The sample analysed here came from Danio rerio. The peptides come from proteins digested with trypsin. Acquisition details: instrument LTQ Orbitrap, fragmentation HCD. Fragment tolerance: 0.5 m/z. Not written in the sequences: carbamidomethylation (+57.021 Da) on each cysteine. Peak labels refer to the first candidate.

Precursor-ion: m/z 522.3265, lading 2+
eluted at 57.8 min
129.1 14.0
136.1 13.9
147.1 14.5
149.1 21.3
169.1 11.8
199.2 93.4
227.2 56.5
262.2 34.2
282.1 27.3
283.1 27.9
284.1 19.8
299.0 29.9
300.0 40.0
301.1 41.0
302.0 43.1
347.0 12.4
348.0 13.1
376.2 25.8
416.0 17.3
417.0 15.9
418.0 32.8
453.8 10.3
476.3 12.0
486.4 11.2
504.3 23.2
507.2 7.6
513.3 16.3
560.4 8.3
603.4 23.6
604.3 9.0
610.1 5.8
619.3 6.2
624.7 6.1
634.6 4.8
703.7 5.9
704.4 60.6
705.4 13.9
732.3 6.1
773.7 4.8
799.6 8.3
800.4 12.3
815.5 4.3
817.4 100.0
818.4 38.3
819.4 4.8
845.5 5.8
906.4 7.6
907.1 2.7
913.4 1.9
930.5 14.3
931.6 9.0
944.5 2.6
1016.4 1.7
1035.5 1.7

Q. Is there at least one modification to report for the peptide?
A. Negative.

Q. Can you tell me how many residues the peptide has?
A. It contains 9 residues.

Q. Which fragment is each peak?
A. y1 +K 147.1; y3 +TQ 376.2; y4 +Q 504.3; y5 +V 603.4; y5^2 302.0; y6 +T 704.4; y7 +I 817.4; y8 +L 930.5; b2 +LL 227.2; y1-H2O 129.1; y4-H2O 486.4; y7-NH3 800.4; a2 199.2; p-H2O^2 513.3; y5+i 604.3; y6+i 705.4; y7+i 818.4; y8+i 931.6

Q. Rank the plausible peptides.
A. LLITVQTQK [0.99]